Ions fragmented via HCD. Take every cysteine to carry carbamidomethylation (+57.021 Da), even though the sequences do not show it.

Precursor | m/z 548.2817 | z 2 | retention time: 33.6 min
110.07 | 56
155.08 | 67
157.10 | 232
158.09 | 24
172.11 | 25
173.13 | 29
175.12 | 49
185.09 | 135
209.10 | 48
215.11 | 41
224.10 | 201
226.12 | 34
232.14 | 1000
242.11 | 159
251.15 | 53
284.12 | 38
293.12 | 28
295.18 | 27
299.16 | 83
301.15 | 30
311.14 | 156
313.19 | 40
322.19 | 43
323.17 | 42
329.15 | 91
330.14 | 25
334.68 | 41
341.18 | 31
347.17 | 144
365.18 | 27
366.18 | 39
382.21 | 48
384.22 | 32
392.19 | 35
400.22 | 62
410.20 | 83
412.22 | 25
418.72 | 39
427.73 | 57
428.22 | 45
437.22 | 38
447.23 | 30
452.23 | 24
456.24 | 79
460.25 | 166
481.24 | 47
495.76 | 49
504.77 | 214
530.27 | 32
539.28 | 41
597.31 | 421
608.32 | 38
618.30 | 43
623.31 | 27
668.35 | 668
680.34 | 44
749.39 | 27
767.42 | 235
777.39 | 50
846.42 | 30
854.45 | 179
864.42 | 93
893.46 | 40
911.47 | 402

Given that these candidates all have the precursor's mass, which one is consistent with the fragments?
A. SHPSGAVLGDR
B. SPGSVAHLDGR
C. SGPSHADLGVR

Chosen: B (SPGSVAHLDGR). The b and y ion matches total 5 for A, 19 for B and 8 for C.

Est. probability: 0.99
Assignments:
  110.07 imm(H)
  155.08 PG internal
  157.10 a2
  158.09 y1-17
  175.12 y1
  185.09 b2
  209.10 AH internal
  215.11 y2-17
  224.10 b3-18
  232.14 y2
  242.11 b3
  251.15 HL internal
  299.16 y5^2
  301.15 a4
  311.14 b4-18
  322.19 AHL internal
  329.15 b4
  330.14 y3-17
  334.68 y6^2
  341.18 PGSV internal
  347.17 y3
  366.18 HLD internal
  410.20 b5-18
  412.22 PGSVA internal
  418.72 y8-18^2
  427.73 y8^2
  437.22 AHLD internal
  447.23 y9-18^2
  456.24 y9^2
  460.25 y4
  481.24 b6-18
  495.76 y10-18^2
  504.77 y10^2
  539.28 precursor-18^2
  597.31 y5
  618.30 b7-18
  668.35 y6
  749.39 b8
  767.42 y7
  846.42 b9-18
  854.45 y8
  864.42 b9
  893.46 y9-18
  911.47 y9